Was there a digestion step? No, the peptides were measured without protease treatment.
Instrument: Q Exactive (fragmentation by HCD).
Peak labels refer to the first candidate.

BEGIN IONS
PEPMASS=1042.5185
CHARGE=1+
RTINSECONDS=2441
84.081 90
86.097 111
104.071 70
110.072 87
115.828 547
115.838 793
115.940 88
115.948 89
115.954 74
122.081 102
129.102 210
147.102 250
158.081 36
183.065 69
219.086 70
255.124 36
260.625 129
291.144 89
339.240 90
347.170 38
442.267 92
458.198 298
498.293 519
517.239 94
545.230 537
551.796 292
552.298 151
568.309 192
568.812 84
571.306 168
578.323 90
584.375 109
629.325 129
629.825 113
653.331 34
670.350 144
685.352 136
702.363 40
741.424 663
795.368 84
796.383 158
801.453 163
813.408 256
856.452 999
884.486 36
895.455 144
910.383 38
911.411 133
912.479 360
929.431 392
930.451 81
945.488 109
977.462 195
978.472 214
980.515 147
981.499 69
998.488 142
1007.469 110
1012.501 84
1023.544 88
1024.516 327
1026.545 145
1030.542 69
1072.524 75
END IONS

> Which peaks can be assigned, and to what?
y5+ = 498.293 | y7+ = 741.424 | y8+ = 856.452 | b4+ = 458.198 | b5+ = 545.230 | b9+ = 911.411 | a5+ = 517.239 | imm L/I = 86.097

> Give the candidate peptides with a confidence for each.
  GEDRSPPTAL, probability 0.99

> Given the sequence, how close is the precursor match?
Expected m/z 1042.5164; deviation +2.0 ppm.

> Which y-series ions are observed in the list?
y5, y7 and y8.

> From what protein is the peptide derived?
MAP kinase-interacting serine/threonine-protein kinase 1 (MKNK1, Q9BUB5), residues 456 to 465.

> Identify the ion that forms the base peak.
The peak at m/z 856.452 is y8+: the last 8 residues (DRSPPTAL), charge 1+.